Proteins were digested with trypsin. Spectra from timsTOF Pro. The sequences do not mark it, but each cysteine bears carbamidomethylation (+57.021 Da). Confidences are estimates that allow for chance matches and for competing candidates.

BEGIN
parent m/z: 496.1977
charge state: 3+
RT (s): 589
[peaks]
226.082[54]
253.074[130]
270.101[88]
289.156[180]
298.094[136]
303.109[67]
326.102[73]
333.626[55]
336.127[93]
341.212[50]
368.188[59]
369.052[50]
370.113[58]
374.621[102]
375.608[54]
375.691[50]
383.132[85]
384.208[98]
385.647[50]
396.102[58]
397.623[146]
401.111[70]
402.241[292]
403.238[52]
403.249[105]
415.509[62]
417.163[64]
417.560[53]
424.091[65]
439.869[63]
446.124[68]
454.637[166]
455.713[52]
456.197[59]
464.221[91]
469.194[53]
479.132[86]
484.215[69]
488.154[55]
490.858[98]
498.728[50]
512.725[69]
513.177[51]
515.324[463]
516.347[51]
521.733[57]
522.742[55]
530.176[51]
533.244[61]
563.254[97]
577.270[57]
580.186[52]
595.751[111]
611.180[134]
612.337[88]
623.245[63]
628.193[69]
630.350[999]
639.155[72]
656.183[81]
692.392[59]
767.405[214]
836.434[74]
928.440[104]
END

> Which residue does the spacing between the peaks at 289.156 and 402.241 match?
Taking the difference yields 113.085, in agreement with leucine or isoleucine (L/I), residue mass 113.084.

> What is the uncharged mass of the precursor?
By the relation M = (m/z − 1.00728) × 3, M is 1485.571 Da.

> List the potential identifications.
CHM[Oxidation]DCHDLLNR, probability 99%

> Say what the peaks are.
- 289.156: y2
- 402.241: y3
- 515.324: y4
- 630.350: y5
- 767.405: y6
- 384.208: y6^2+
- 464.221: y7^2+
- 521.733: y8^2+
- 298.094: b2
- 612.337: y5-H2O
- 375.691: y6-NH3^2+
- 455.713: y7-NH3^2+
- 512.725: y8-H2O^2+
- 656.183: b5-CH4SO
- 270.101: a2
- 341.212: internal-LLN

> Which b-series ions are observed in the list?
b2.

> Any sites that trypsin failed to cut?
None.